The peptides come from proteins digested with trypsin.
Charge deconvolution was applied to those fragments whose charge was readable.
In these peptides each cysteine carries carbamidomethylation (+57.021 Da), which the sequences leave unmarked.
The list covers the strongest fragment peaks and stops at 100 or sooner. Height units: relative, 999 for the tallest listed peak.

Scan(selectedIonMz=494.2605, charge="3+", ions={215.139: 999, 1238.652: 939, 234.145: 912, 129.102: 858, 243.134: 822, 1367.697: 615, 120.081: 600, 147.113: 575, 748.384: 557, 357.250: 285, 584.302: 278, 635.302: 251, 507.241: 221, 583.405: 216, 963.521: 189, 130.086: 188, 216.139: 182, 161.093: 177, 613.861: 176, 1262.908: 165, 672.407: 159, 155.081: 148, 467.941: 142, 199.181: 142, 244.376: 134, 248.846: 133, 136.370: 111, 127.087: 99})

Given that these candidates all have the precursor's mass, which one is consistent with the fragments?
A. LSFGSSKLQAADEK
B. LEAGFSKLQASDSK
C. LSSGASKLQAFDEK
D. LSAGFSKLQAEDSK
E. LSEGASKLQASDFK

Pick B, LEAGFSKLQASDSK. Matched b and y ion counts: 2 for A, 10 for B, 2 for C, 3 for D and 2 for E.

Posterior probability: 0.99
Labelled peaks: 147.11 is y1, 234.15 is y2, 507.24 is y5, 635.30 is y6, 748.38 is y7, 963.52 is y9, 584.30 is y11 2+, 1238.65 is y12, 1367.70 is y13, 243.13 is b2, 129.10 is y1-H2O, 130.09 is y1-NH3, 215.14 is a2, 120.08 is imm(F)